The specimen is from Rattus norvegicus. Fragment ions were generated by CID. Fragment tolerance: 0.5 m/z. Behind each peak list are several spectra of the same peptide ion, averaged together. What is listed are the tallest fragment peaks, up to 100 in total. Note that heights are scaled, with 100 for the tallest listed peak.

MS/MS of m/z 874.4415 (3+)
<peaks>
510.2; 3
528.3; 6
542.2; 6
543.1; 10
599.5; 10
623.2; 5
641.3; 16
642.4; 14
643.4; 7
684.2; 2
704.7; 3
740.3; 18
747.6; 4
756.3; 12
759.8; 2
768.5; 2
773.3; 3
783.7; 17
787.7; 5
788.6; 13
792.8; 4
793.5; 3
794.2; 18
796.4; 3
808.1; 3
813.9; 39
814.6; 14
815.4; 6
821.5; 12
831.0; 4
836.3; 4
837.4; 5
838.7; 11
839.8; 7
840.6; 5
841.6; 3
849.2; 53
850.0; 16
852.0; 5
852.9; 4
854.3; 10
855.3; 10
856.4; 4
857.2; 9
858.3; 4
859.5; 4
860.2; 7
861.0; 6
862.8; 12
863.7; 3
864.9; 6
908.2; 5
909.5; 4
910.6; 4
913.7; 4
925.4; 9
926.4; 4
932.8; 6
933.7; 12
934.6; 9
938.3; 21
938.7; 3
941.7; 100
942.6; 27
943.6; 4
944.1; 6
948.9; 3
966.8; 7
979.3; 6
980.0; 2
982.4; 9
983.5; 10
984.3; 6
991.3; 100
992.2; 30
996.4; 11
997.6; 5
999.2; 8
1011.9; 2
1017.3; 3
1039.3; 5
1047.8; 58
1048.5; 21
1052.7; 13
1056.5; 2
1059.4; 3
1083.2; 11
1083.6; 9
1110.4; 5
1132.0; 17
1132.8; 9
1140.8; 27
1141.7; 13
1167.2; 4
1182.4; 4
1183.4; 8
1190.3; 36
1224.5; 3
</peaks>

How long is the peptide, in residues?
26 residues in total.

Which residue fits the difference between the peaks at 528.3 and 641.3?
A gap of 113.0 fits leucine or isoleucine (L/I), residue mass 113.1.

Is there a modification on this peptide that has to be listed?
Yes, the peptide bears carbamidomethylation on C23.

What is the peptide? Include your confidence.
LEVDAIVNAANNSLLGGGGVDGC(cam)IHR
P(correct): 0.99
Close rivals: none

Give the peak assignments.
599.5 y12(2+)
756.3 y15(2+)
849.2 y17(2+)
941.7 y19(2+)
991.3 y20(2+)
1047.8 y21(2+)
1083.2 y22(2+)
1140.8 y23(2+)
1190.3 y24(2+)
528.3 b5
641.3 b6
854.3 b8
925.4 b9
996.4 b10
855.3 b18(2+)
740.3 b7 or y6-17
926.4 b9 13C
997.6 b10 13C

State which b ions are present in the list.
b5, b6, b8, b9, b10 and b18.

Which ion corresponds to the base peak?
The annotation at m/z 991.3 is y20(2+), which stands for the last 20 residues (VNAANNSLLGGGGVDGCIHR), charge 2+.

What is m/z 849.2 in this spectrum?
At m/z 849.2: y17(2+), corresponding to the last 17 residues (ANNSLLGGGGVDGCIHR), charge 2+.

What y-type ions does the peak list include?
y12, y15, y17, y19, y20, y21, y22, y23 and y24.